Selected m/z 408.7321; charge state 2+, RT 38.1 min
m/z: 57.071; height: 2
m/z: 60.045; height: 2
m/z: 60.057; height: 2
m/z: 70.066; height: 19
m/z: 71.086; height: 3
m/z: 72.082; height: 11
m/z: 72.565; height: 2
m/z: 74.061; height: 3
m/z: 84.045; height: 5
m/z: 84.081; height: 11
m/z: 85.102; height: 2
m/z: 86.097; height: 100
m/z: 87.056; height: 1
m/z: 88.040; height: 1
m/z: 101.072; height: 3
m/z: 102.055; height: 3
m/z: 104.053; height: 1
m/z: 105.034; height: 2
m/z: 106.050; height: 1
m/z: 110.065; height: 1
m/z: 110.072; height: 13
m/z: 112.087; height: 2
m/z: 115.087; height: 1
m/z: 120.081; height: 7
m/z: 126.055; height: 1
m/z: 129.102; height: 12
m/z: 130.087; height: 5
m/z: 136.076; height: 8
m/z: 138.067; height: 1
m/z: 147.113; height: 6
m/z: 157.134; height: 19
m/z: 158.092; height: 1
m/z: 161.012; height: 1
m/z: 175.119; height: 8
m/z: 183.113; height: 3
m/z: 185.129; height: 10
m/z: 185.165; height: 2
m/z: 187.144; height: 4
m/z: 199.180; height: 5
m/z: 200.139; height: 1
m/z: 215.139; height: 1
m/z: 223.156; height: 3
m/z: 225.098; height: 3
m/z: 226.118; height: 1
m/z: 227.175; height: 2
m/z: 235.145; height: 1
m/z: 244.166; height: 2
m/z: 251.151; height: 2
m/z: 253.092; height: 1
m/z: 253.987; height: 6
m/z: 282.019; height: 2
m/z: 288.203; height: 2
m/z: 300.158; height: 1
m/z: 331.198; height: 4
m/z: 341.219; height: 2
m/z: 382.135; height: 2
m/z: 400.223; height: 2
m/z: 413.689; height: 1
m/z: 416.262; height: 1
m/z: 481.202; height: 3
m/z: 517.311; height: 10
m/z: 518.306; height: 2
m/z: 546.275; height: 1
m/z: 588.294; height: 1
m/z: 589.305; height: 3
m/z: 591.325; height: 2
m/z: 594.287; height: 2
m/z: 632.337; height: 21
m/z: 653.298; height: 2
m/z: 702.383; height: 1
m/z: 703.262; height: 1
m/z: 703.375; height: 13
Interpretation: LADTQLR (0.99)
Modifications: none; Elemental formula: C34H61N11O12; Theoretical neutral mass: 815.4501 Da; Matched intensity: 53%; Bond coverage: 6 of 6
What each peak is: 175.119 [y_1 +R] | 288.203 [y_2 +L] | 416.262 [y_3 +Q] | 517.311 [y_4 +T] | 632.337 [y_5 +D] | 703.375 [y_6 +A] | 185.129 [b_2 +LA] | 300.158 [b_3 +D] | 158.092 [y_1-NH3] | 157.134 [a_2] | 400.223 [p-NH3²⁺] | 74.061 [immonium T] | 84.045 [immonium Q-NH3] | 86.097 [immonium L/I] | 88.040 [immonium D] | 101.072 [immonium Q] | 112.087 [immonium R-NH3]

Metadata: The sample originates from Arabidopsis thaliana. Experimental condition: material: seedlings; time: 8 days growth, 6 h biotin labelling; medium: liquid medium; extract: streptavidin-purified biotinylated proteins, on-bead trypsin digest. Proteolysis was carried out with trypsin. Which instrument? Q Exactive Plus.